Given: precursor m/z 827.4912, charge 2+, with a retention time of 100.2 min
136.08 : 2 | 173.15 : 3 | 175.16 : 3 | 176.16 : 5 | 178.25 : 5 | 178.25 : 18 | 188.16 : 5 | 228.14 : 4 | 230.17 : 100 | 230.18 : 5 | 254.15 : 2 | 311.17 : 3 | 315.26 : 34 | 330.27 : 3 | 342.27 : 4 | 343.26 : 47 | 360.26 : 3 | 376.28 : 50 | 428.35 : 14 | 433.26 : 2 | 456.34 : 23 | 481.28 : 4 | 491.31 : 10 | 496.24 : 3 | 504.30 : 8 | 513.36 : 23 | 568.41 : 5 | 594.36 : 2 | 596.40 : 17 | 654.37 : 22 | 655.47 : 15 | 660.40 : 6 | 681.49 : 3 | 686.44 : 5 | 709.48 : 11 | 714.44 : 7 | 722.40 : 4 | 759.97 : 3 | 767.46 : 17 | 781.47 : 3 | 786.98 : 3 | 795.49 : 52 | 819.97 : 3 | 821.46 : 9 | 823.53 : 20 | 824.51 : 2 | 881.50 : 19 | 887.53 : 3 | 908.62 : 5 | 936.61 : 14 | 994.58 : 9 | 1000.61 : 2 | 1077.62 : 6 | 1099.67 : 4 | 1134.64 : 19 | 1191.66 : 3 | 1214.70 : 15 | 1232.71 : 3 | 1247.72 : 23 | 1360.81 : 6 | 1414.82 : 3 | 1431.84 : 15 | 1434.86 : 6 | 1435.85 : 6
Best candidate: [+229.1629]-IIGM[+15.9949]INIYDK[+229.1629]
Confidence in the match: confident
Other candidates: n/a
Modified residues: a TMT 6/10/11-plex tag on the N-terminus, oxidation on M4 and a TMT 6/10/11-plex tag on K10; Chemical formula: C70[13C]8H130N14[15N]2O20S; Error: +6.1 ppm; Intensity explained: 74%; Bonds covered: 9 of 9; Source protein: ATP-dependent RNA helicase CshA (Dhaf_3118, B8G080); Location: 485-494; Organism: Desulfitobacterium hafniense
Ion assignments: y1 at 376.28, y2 at 491.31, y3 at 654.37, y4 at 767.46, y5 at 881.50, y6 at 994.58, b1 at 343.26, b2 at 456.34, b3 at 513.36, b4 at 660.40, b6 at 887.53, b7 at 1000.61, y7-CH4SO at 1077.62, y8-CH4SO at 1134.64, y9-CH4SO at 1247.72, b4-CH4SO at 596.40, b5-CH4SO at 709.48, b6-CH4SO at 823.53, b7-CH4SO at 936.61, b9-CH4SO at 1214.70, a1 at 315.26, a2 at 428.35, precursor-CH4SO²⁺ at 795.49, imm Y at 136.08, intact tag at 230.17

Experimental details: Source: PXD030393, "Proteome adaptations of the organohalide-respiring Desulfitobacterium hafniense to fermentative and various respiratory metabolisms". Sample source (organism): Desulfitobacterium hafniense DCB-2. Sample conditions: strain: DCB-2; material: cells; extract: OFF-Gel peptide fraction; fraction: 07. Digest: trypsin. Spectra from Orbitrap Fusion Lumos, fragmentation method HCD.